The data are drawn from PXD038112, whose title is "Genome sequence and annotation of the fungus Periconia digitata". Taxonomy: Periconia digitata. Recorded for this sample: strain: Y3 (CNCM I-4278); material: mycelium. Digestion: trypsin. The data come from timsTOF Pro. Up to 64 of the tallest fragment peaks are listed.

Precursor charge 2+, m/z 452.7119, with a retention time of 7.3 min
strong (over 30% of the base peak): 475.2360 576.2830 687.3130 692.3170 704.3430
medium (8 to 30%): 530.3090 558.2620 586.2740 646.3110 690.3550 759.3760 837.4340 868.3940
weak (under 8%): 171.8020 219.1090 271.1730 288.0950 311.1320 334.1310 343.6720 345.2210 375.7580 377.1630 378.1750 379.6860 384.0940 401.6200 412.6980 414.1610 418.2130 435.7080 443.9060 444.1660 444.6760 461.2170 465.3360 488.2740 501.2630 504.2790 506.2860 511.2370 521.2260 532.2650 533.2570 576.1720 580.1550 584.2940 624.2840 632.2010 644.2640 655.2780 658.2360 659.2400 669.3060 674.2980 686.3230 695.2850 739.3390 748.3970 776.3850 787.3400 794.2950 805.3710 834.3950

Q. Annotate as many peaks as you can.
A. [(418.2130, "y3+"), (475.2360, "y4+"), (576.2830, "y5+"), (704.3430, "y6+"), (687.3130, "y6-NH3+"), (343.6720, "y6-H2O++"), (379.6860, "y7-NH3++"), (311.1320, "b3-H2O+"), (655.2780, "b6-H2O+")]

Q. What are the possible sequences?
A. EAQTGWGR - 90%

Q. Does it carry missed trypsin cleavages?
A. Zero.

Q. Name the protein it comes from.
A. FAD-binding FR-type domain-containing protein (PDIGIT_LOCUS5382, A0A9W4XKY4), residues 647 to 654.

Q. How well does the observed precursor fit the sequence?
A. The error is -11.7 ppm relative to the theoretical m/z of 452.7172.

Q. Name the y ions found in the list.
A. y3, y4, y5 and y6.